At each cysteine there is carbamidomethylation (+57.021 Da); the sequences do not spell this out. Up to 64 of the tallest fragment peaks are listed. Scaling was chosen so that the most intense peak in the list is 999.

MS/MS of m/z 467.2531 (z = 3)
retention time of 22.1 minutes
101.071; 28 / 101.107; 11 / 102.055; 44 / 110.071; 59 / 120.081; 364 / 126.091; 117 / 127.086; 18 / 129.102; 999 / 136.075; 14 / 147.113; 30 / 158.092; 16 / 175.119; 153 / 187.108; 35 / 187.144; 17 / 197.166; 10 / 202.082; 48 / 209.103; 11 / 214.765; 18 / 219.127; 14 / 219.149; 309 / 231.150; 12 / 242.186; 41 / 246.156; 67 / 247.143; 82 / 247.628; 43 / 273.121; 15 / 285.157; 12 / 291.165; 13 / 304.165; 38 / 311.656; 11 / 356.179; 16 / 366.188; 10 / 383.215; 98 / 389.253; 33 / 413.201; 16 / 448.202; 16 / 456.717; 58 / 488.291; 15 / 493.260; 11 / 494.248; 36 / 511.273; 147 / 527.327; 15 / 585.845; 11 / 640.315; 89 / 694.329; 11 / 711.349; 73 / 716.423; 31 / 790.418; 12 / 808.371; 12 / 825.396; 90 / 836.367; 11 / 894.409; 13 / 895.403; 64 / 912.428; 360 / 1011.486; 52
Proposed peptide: IKFVSNAEQHAR
ID confidence: very strong, 98%
PTMs: none
Elemental formula: C61H98N20O18
Precursor error: +0.5 ppm
Share of listed intensity explained: 64%
Source protein: Uncharacterized protein (DPMN_026087, A0A9D4LSK1)
Observed mass: 1398.737 Da
Order not shown by the fragments: I1-K2
Assignments: 101.071 (imm. Q), 101.107 (imm. K), 102.055 (imm. E), 110.071 (imm. H), 120.081 (imm. F), 158.092 (y1-NH3), 175.119 (y1), 187.108 (internal VS), 202.082 (internal SN), 209.103 (internal HA), 219.149 (internal FV-CO), 242.186 (b2), 246.156 (y2), 247.143 (internal FV), 247.628 (y4-NH3²⁺), 273.121 (internal SNA), 311.656 (y5-H2O²⁺), 356.179 (y6²⁺), 366.188 (y3-NH3), 383.215 (y3), 389.253 (b3), 413.201 (y7²⁺), 448.202 (y8-NH3²⁺), 456.717 (y8²⁺), 493.260 (y4-H2O), 494.248 (y4-NH3), 511.273 (y4), 640.315 (y5), 694.329 (y6-NH3), 711.349 (y6), 808.371 (y7-NH3), 825.396 (y7), 894.409 (y8-H2O), 895.403 (y8-NH3), 912.428 (y8), 1011.486 (y9)

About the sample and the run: The sample is from Dreissena polymorpha. Proteins were proteolysed with trypsin. Instrument used: Q Exactive HF.